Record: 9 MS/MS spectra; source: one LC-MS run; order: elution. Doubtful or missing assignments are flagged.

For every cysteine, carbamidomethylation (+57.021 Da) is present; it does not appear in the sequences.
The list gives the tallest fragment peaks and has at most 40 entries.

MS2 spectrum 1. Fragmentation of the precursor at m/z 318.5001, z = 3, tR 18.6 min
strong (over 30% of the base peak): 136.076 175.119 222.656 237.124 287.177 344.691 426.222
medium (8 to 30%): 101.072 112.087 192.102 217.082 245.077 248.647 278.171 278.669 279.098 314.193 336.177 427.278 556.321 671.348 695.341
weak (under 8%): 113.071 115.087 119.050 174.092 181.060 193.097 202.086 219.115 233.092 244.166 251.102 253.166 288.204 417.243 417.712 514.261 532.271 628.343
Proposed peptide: TYDELRR as its M+1 isotope - 0.99
Modified residues: none
Calculated mass: 951.4774 Da
Measured neutral mass: 952.478 Da (M+1 peak)
Stretches of unproven order: L5-R6
Assigned peaks: [(112.087, "imm R-17"), (136.076, "imm Y"), (175.119, "y1"), (217.082, "internal DE-28"), (222.656, "y3(2+)"), (237.124, "a2"), (245.077, "internal DE"), (251.102, "internal YD-28"), (278.171, "y4-18(2+)"), (279.098, "internal YD"), (287.177, "y4(2+)"), (314.193, "y2-17"), (336.177, "y5-17(2+)"), (344.691, "y5(2+)"), (417.712, "y6-17(2+)"), (426.222, "y6(2+)"), (427.278, "y3-17"), (514.261, "internal DELR"), (556.321, "y4-17"), (671.348, "y5-17")]

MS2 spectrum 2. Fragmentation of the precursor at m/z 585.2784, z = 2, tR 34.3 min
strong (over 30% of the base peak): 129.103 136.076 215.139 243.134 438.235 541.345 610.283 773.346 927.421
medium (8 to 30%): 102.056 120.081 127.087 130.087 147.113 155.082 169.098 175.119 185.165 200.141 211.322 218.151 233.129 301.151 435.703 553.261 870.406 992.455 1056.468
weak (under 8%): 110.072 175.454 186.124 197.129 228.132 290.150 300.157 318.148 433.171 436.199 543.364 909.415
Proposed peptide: LEGPYGN[Deamidated]GYAK - 0.99
Modified residues: deamidation on N7
Calculated mass: 1168.5401 Da
Mass error: +1.9 ppm
Measured neutral mass: 1168.542 Da
Stretches of unproven order: G8-Y9
Assigned peaks: [(102.056, "imm E"), (127.087, "internal GP-28"), (129.103, "y1-18"), (130.087, "y1-17"), (136.076, "imm Y"), (147.113, "y1"), (155.082, "internal GP"), (200.141, "y2-18"), (215.139, "a2"), (218.151, "y2"), (243.134, "b2"), (300.157, "b3"), (318.148, "internal GPY"), (433.171, "internal PYGN[Deamidated]"), (435.703, "y8(2+)"), (438.235, "y4"), (553.261, "y5"), (610.283, "y6"), (773.346, "y7"), (870.406, "y8"), (927.421, "y9"), (1056.468, "y10")]

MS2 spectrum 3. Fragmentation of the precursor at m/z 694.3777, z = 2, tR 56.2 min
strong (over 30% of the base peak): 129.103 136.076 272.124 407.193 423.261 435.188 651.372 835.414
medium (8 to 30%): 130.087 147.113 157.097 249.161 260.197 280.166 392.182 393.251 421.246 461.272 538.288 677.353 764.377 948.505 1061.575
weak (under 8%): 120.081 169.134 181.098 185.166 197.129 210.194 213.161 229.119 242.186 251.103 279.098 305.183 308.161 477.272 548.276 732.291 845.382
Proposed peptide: EPVLLASTDGVGTK as its M+1 isotope - 0.98
Modified residues: none
Calculated mass: 1385.7402 Da
Measured neutral mass: 1386.741 Da (M+1 peak)
Stretches of unproven order: E1-V3, T8-D9, G10-V11, G12-T13
Assigned peaks: [(129.103, "y1-18"), (130.087, "y1-17"), (147.113, "y1"), (272.124, "internal DGV"), (305.183, "y3"), (308.161, "b3-18"), (421.246, "b4-18"), (461.272, "y5"), (677.353, "y7"), (764.377, "y8"), (835.414, "y9"), (948.505, "y10"), (1061.575, "y11")]

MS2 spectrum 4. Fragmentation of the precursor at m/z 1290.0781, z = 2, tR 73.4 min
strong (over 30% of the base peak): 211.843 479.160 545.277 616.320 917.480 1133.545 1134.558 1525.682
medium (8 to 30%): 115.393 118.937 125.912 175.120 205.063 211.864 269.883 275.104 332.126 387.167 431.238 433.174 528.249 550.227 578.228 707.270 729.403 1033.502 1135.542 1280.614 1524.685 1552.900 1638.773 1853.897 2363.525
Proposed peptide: EYGM[Oxidation]VESQIDEFTDSTIANQQR as its M+2 isotope - 0.90
Modified residues: oxidation on M4
Calculated mass: 2576.1337 Da
Measured neutral mass: 2578.142 Da (M+2 peak)
Stretches of unproven order: E1-I9, D10-E11, T13-D14, S15-T16
Assigned peaks: [(175.120, "y1"), (205.063, "internal GM[Oxidation]"), (275.104, "b2-18"), (332.126, "b3-18"), (431.238, "y3"), (433.174, "b4-64"), (479.160, "b4-18"), (528.249, "y4-17"), (545.277, "y4"), (578.228, "b5-18"), (616.320, "y5"), (707.270, "b6-18"), (729.403, "y6"), (917.480, "y8"), (1133.545, "y10"), (1134.558, "y10+i"), (1280.614, "y11"), (1524.685, "y13"), (1525.682, "y13+i")]

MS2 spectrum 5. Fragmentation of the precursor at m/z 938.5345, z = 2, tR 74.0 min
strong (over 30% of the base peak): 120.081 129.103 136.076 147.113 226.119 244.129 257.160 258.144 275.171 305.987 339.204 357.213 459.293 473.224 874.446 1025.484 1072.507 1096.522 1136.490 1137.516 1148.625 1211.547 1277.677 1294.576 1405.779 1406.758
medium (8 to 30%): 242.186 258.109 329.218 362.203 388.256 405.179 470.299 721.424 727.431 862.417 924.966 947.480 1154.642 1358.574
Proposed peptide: AATLLKEGLEQYVALQK as its M+1 isotope - 0.99
Modified residues: none
Calculated mass: 1874.0513 Da
Measured neutral mass: 1875.054 Da (M+1 peak)
Stretches of unproven order: A1-T3, G8-Q11, Y12-V13
Assigned peaks: [(129.103, "y1-18"), (136.076, "imm Y"), (147.113, "y1"), (226.119, "b3-18"), (242.186, "internal LK"), (244.129, "b3"), (257.160, "y2-18"), (258.109, "internal EQ"), (258.144, "y2-17"), (275.171, "y2"), (329.218, "a4"), (339.204, "b4-18"), (357.213, "b4"), (388.256, "y3"), (459.293, "y4"), (470.299, "b5"), (721.424, "y6"), (727.431, "b7"), (1148.625, "y10"), (1154.642, "b11"), (1277.677, "y11"), (1405.779, "y12")]

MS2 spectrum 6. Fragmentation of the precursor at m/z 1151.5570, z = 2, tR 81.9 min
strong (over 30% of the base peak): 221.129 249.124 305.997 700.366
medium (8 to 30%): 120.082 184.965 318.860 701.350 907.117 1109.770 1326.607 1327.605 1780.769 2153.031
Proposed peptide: TFINGETLVDSYNFPNNEVK as its M+1 isotope - 0.55
Measured neutral mass: 2301.099 Da (M+1 peak)
Assigned peaks: [(120.082, "imm F"), (221.129, "a2"), (249.124, "b2"), (700.366, "y6"), (1326.607, "y11"), (1327.605, "y11+i")]

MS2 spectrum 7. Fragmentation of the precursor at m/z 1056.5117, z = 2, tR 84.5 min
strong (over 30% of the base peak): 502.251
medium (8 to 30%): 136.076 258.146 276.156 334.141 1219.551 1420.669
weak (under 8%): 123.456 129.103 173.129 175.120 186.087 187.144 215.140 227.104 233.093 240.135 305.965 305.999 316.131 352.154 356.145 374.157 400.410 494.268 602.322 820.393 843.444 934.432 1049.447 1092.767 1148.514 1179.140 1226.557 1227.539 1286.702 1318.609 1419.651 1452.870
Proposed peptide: YSTLGGITVAVDDMSVPEEK as its M+1 isotope - 0.90
Modified residues: none
Calculated mass: 2110.0140 Da
Measured neutral mass: 2111.009 Da (M+1 peak)
Stretches of unproven order: Y1-T3, L4-I7, D13-V16, P17-E18, E19-K20
Assigned peaks: [(129.103, "y1-18"), (136.076, "imm Y"), (187.144, "internal TL-28"), (215.140, "internal TL"), (227.104, "internal PE"), (233.093, "b2-18"), (258.146, "y2-18"), (276.156, "y2"), (334.141, "b3-18"), (352.154, "b3"), (356.145, "internal PEE"), (502.251, "y4"), (934.432, "y8"), (1049.447, "y9"), (1148.514, "y10"), (1219.551, "y11"), (1318.609, "y12"), (1419.651, "y13")]

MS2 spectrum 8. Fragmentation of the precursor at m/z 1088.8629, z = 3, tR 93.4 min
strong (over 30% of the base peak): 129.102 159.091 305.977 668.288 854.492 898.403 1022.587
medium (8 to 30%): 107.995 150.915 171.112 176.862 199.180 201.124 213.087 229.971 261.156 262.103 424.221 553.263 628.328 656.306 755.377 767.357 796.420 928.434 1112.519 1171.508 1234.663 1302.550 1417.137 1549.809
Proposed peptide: LIGEKVDVPAPDVNTNGQIMSWMVDEYNK as its M+2 isotope - 0.40 or LIGEKVDVPAPDVNTN[Deamidated]GQIMSWMVDEYNK as its M+1 isotope - 0.30 or LIGEKVDVPAPDVN[Deamidated]TNGQIMSWMVDEYNK as its M+1 isotope - 0.20
Measured neutral mass: 3263.567 Da (M+2 peak)
Assigned peaks, assuming the first: [(129.102, "y1-18"), (159.091, "imm W"), (171.112, "internal IG"), (199.180, "a2"), (213.087, "internal PD"), (261.156, "y2"), (424.221, "y3"), (553.263, "y4"), (668.288, "y5"), (767.357, "y6"), (854.492, "b8"), (898.403, "y7"), (1022.587, "b10"), (1171.508, "y9"), (1234.663, "b12"), (1302.550, "y10")]

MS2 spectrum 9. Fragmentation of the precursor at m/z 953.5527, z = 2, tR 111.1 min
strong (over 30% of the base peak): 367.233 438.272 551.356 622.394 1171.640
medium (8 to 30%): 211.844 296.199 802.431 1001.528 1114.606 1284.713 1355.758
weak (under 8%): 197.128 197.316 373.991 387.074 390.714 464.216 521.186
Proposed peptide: [Delta:H(2)C(2)]-IGVAALALGIAQGALDEAVK - 0.90
Modified residues: an acetaldehyde adduct on the N-terminus
Calculated mass: 1905.0935 Da
Mass error: -1.4 ppm
Measured neutral mass: 1905.091 Da
Stretches of unproven order: I1-G2, A11-Q12, G13-K20
Assigned peaks: [(197.128, "b2"), (296.199, "b3"), (367.233, "b4"), (438.272, "b5"), (551.356, "b6"), (622.394, "b7"), (802.431, "y8"), (1001.528, "y10"), (1114.606, "y11"), (1171.640, "y12"), (1284.713, "y13"), (1355.758, "y14")]

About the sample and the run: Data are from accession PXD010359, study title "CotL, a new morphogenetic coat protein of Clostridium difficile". The material is from Clostridioides difficile 630. Experimental condition: strain: 630; material: spores; extract: total spore proteins, urea 8 M. Digestion: trypsin. These are HCD spectra acquired on Q Exactive HF.